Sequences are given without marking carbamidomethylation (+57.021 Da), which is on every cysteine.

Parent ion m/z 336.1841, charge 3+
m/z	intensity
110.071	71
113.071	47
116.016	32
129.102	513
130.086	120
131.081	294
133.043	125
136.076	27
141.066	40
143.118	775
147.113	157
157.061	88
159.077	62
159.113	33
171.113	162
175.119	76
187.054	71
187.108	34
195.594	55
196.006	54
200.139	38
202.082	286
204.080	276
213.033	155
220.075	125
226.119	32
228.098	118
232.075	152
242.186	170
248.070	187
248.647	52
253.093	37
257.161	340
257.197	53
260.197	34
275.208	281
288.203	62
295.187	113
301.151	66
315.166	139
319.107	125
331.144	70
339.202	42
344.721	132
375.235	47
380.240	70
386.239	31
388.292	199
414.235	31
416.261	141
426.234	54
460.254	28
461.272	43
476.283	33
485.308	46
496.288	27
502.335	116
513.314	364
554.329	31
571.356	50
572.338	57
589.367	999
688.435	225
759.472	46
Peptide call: SCAVSNLKK
Conf.: 99%
Mods: only the fixed ones
Elemental formula: C41H75N13O14S
Protein: Mitochondrial 10-formyltetrahydrofolate dehydrogenase (ALDH1L2, Q3SY69)
Location: 682-690
Protein's organism: Homo sapiens
Observed mass: 1005.530 Da
Peak assignments: y5 = 589.367 | y1-18 = 129.102 | y2 = 275.208 | y6 = 688.435 | y3 = 388.292 | b2 = 248.070 | y1 = 147.113 | SNL internal = 315.166 | y6^2+ = 344.721 | b3 = 319.107 | a2 = 220.075 | imm(C(cam)) = 133.043 | y1-17 = 130.086 | y4 = 502.335 | y5^2+ = 295.187 | CAV internal = 331.144 | y7^2+ = 380.240 | VSN internal = 301.151 | y5-17 = 572.338 | y2-18 = 257.197 | y5-18 = 571.356 | y7 = 759.472 | y4-17 = 485.308 | VSNL internal = 414.235 | y8^2+ = 460.254

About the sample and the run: Derived from Homo sapiens. Experimental condition: clinical group: histologically normal; time: adult; material: pancreas; extract: SDS-PAGE gel protein fractionation; method: gel fractionation, LTQ Orbitrap Elite; fraction: 09. Digestion enzyme: trypsin. Fragmentation: HCD.